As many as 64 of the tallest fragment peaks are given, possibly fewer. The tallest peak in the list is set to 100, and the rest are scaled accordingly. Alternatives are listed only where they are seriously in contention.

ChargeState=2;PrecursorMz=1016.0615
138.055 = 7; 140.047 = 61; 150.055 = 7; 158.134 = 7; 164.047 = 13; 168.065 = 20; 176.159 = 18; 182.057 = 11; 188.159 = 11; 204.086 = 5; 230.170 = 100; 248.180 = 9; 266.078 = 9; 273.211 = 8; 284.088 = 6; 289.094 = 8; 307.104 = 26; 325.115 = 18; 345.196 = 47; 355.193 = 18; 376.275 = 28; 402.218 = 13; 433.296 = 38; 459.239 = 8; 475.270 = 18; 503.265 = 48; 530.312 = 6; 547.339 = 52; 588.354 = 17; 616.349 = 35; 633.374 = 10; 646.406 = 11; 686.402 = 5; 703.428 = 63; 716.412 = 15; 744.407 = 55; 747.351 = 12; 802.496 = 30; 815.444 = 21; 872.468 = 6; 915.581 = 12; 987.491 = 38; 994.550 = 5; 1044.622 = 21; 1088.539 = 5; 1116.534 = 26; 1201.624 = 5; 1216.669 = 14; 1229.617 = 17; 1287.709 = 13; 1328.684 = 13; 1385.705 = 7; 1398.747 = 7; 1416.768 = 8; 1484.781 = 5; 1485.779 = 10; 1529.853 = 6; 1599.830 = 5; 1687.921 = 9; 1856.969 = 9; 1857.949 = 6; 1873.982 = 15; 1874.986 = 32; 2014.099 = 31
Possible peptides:
1) [TMT6plex]-DGTLQAGDEIVGVNGK[TMT6plex] (confidence 99%)
Calculated monoisotopic mass: 2030.1050 Da | Precursor error: +1.7 ppm | Intensity explained: 65% | Cleavages seen: 15 of 15 | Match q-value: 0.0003 | From protein: PRKCA-binding protein (NEMVEDRAFT_v1g235323, A7SDZ2) | Position in protein: 58-73 | Observed mass: 2030.108 Da | Order not fixed by the main ion series: none
Labelled peaks: 230.170 intact tag; 703.428 y5; 744.407 b5; 547.339 y3; 503.265 b3; 345.196 b1; 433.296 y2; 987.491 b8; 616.349 b4; 802.496 y6; 376.275 y1; 1116.534 b9; 1044.622 y8; 815.444 b6; 475.270 a3; 588.354 a4; 1229.617 b10; 716.412 a5; 1216.669 y10; 1287.709 y11; 402.218 b2; 1328.684 b11; 915.581 y7; 646.406 y4; 1398.747 y12-NH3; 1385.705 b12; 872.468 b7; 530.312 y3-NH3; 1088.539 a9; 1201.624 a10; 1484.781 b13; 686.402 y5-NH3

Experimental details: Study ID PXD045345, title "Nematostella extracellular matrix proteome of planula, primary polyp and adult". Organism: Nematostella vectensis. Experimental condition: material: decellularized mesoglea (extracellular matrix). The proteins underwent trypsin digestion. The experiment used Q Exactive as its mass spectrometer.